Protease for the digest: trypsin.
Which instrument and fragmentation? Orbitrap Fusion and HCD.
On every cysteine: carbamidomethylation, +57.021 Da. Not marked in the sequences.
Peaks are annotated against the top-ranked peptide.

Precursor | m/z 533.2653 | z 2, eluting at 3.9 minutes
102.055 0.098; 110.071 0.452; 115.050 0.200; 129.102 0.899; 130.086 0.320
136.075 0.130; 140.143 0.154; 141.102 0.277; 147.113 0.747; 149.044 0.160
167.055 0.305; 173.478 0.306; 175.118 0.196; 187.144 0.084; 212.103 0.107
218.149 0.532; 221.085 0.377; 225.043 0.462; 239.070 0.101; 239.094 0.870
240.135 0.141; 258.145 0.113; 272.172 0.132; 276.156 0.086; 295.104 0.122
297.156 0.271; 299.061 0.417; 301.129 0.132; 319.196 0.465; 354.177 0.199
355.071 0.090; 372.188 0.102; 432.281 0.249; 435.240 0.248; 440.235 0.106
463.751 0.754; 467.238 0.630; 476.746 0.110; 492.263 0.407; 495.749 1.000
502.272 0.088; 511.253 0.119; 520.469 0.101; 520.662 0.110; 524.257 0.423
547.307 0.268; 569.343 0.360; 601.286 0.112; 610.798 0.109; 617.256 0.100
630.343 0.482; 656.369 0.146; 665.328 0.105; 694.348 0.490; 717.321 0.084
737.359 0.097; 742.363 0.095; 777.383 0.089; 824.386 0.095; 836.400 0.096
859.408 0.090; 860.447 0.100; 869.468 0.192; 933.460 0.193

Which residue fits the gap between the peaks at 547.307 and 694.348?
Subtraction gives 147.041, which matches the residue mass of methionine (M) with oxidation (147.035).

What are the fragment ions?
- 147.113: y1
- 218.149: y2
- 319.196: y3
- 432.281: y4
- 547.307: y5
- 694.348: y6
- 372.188: b2
- 129.102: y1-H2O
- 130.086: y1-NH3
- 630.343: y6-CH4SO
- 354.177: b2-H2O
- 102.055: a1
- 524.257: p-H2O(2+)

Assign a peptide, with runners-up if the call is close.
EK(gg)M(ox)DLTAK
Certainty: 0.99

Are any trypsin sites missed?
No missed cleavages.

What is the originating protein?
Malate dehydrogenase, cytoplasmic (Mdh1, P14152), residues 311 to 318.